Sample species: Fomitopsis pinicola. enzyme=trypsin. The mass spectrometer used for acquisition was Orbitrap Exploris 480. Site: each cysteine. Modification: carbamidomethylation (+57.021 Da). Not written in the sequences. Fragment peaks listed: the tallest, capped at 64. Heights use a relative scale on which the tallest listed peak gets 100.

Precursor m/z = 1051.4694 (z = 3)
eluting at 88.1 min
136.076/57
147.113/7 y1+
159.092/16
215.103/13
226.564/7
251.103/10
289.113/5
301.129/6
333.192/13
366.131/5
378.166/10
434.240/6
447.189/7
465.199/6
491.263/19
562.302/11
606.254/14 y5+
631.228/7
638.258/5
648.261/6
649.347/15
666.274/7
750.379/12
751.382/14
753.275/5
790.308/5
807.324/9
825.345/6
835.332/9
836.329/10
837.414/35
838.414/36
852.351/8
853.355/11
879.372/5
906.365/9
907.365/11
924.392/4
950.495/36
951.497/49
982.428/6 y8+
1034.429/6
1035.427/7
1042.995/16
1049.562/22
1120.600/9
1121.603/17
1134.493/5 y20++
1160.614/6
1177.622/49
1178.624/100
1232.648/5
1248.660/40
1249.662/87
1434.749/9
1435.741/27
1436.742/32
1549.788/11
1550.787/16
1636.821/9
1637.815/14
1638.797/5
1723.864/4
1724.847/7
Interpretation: DANTVLASIHTFDPAAGCDDVTFQPCSDK, 60%